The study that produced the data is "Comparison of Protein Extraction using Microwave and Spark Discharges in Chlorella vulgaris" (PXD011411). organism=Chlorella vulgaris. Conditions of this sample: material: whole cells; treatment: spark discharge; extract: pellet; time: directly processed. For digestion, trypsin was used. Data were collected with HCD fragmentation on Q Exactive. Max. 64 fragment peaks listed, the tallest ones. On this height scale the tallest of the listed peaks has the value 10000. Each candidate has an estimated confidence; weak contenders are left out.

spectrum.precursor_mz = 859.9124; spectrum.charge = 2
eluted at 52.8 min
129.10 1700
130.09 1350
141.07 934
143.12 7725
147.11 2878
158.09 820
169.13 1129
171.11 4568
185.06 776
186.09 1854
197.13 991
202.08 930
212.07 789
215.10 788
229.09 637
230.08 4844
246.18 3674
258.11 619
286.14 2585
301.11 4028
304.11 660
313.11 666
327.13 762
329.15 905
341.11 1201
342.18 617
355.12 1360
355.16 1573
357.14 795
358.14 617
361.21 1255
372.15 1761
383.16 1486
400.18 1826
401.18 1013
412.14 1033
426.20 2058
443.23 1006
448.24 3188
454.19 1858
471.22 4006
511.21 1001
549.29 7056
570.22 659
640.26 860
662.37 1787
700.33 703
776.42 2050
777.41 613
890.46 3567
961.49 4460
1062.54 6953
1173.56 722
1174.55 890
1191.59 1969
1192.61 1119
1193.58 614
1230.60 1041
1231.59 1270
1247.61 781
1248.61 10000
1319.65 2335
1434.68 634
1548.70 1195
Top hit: AVDNAGQ(+0.98)TANNITSDVK
How sure: 99%
Modifications: deamidation on Q7; Formula: C69H115N21O30; Calculated monoisotopic mass: 1717.8119 Da; Mass error: -0.9 ppm; Share of listed intensity explained: 83%; Bond coverage: 15 of 16; Protein match: Antifreeze protein (D9Q98_007846, A0A9D4THN4); Neutral mass: 1717.810 Da; Order not shown by the fragments: A1-V2
Fragment annotation: y1-H2O (129.10), y1-NH3 (130.09), a2 (143.12), y1 (147.11), internal NA-CO (158.09), b2 (171.11), internal NA (186.09), internal DN-CO (202.08), internal VD (215.10), internal NN (229.09), internal DN (230.08), y2 (246.18), internal AGQ(+0.98) (258.11), b3 (286.14), internal DNA (301.11), internal TSD (304.11), internal VDN (329.15), internal NNI (342.18), internal DNAG (358.14), y3 (361.21), internal NAGQ(+0.98) (372.15), b4-NH3 (383.16), b4 (400.18), a5 (443.23), y4 (448.24), b5-NH3 (454.19), b5 (471.22), b6-NH3 (511.21), y5 (549.29), b7-NH3 (640.26), y6 (662.37), y7 (776.42), y8 (890.46), y9 (961.49), y10 (1062.54), y11-NH3 (1174.55), y11 (1191.59), y12-H2O (1230.60), y12-NH3 (1231.59), y12 (1248.61), y13 (1319.65), y15 (1548.70)